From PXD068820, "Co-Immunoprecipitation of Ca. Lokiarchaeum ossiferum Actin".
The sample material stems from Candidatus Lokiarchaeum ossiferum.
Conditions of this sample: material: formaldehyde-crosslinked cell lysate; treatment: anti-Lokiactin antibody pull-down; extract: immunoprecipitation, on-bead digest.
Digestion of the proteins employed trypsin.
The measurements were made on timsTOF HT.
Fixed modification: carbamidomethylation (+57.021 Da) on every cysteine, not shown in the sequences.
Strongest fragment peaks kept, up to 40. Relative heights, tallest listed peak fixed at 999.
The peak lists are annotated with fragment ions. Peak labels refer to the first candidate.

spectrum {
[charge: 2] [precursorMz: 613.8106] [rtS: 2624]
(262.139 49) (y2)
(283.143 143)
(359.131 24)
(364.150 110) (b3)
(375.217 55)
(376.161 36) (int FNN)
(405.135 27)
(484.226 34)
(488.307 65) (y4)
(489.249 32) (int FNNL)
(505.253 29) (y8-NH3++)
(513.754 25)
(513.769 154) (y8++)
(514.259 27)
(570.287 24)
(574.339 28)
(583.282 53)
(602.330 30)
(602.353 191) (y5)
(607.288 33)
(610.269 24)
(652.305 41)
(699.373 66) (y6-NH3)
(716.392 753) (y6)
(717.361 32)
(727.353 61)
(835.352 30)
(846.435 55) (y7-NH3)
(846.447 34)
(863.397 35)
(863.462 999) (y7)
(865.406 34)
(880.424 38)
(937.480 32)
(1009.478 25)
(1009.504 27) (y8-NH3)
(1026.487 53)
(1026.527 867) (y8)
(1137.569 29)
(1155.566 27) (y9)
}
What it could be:
1. AEYFNNLLDK (near certain, 99%)
Calculated monoisotopic mass: 1225.5979 Da
Precursor mass error: +7.1 ppm
Bonds covered: 7 of 9
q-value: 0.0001
Taxon: Candidatus Lokiarchaeum
Measured neutral mass: 1225.607 Da